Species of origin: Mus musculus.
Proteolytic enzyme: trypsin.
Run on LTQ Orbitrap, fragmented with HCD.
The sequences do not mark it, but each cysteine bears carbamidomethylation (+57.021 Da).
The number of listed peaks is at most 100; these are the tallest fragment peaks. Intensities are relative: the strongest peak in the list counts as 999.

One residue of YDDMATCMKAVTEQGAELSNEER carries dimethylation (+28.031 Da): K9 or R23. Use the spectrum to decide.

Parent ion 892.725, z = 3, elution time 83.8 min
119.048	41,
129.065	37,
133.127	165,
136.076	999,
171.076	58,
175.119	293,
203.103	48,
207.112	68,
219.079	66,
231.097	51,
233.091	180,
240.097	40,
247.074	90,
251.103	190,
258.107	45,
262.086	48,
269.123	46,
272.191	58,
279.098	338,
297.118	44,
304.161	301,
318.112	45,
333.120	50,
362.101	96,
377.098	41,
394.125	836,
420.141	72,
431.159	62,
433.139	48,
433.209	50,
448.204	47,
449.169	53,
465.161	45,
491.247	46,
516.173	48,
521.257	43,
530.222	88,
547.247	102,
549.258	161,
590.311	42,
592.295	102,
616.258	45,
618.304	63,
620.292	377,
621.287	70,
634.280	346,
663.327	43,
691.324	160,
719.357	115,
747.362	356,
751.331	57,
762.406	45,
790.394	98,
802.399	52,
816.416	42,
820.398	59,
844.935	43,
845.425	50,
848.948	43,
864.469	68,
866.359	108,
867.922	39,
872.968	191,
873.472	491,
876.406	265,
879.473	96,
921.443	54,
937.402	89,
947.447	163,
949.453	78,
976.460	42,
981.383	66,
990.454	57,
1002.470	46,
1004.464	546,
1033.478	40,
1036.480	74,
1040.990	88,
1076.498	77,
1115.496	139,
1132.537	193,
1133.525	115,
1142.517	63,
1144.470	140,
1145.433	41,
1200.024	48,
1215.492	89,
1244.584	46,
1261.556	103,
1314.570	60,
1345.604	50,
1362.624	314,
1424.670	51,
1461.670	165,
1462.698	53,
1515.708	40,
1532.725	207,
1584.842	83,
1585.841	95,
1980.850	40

Compatible with y5 at 634.280, y6 at 747.362 and y9 at 1004.464: K9. Not compatible: R23. Localized to K9: YDDMATCMK[+28.0313]AVTEQGAELSNEER.

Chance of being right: 90%
Peaks accounted for: y1 (175.12), y2 (304.16), y3 (433.21), y4 (547.25), y5 (634.28), y6 (747.36), y7 (876.41), y8 (947.45), y9 (1004.46), y10 (1132.54), y11 (1261.56), y12 (1362.62), y13 (1461.67), y14 (1532.73), y15++ (844.94), y17++ (990.45), y18++ (1040.99), y19++ (1076.50), b2 (279.10), b3 (394.13), b9 (1144.47), b10 (1215.49), b11 (1314.57), y4-NH3 (530.22), y5-H2O (616.26), y10-NH3 (1115.50), y12-NH3 (1345.60), y14-NH3 (1515.71), y20-NH3++ (1133.53), a2 (251.10), internal GA (129.07), internal TE-CO (203.10), internal DM-CO (219.08), internal TE (231.10), internal EQ-H2O (240.10), internal DM (247.07), internal EQ (258.11), internal TC (262.09), internal DMA (318.11), internal ATC (333.12), internal DDM (362.10), internal DDMA (433.14), internal CMK[+28.0313] (448.20), imm Y (136.08)